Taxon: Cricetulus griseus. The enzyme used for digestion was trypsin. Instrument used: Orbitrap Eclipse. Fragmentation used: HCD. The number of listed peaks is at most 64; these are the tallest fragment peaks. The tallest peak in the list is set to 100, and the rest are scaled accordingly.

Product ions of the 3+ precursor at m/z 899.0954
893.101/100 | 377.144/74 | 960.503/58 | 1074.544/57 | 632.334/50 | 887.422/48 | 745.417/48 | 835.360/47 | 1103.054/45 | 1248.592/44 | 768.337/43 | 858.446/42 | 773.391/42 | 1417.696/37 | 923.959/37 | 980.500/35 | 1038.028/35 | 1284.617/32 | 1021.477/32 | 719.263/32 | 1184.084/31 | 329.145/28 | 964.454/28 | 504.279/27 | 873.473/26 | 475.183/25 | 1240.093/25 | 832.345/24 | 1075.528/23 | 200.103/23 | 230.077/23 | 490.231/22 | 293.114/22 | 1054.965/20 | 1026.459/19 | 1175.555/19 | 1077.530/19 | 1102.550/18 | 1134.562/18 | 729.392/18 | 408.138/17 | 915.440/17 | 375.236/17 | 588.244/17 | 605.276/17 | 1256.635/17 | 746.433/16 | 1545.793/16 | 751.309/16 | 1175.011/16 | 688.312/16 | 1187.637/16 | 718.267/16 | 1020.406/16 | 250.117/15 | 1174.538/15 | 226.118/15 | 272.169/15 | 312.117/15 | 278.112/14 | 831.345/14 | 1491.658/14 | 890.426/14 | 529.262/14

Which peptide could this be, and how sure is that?
QAEYEDLMGLKDDLNSQLQESLR (0.99)

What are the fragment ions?
893.101 parent-H2O 3+
960.503 y8
1074.544 y9
632.334 y5
745.417 y6
1103.054 y19 2+ isotope
1248.592 y21 2+
858.446 y15 2+
773.391 y13 2+
1417.696 y12
923.959 y16 2+
980.500 y17 2+
1038.028 y18 2+
719.263 b6-NH3
1184.084 y20 2+
329.145 b3
504.279 y4
873.473 y7
475.183 b4-NH3
1240.093 y21-NH3 2+
832.345 b7-NH3
200.103 b2
293.114 int EY
1175.555 y20-NH3 2+
1102.550 y19 2+
408.138 int YED
915.440 y16-NH3 2+
375.236 y3
1545.793 y13
688.312 b12-H2O 2+
1187.637 y10
718.267 b6-H2O
1020.406 b9-NH3
312.117 b3-NH3
831.345 b7-H2O
1491.658 b13-NH3
529.262 y9-NH3 2+

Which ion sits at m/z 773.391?
mz=773.391; ion=y13 2+; description=the last 13 residues (KDDLNSQLQESLR), charge 2+

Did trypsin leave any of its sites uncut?
1 in total, after K11.

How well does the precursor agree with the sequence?
Against the calculated m/z of 899.1008, the error is -6.0 ppm.

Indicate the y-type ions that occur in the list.
y3, y4, y5, y6, y7, y8, y9, y10, y12, y13, y15, y16, y17, y18, y19, y20 and y21.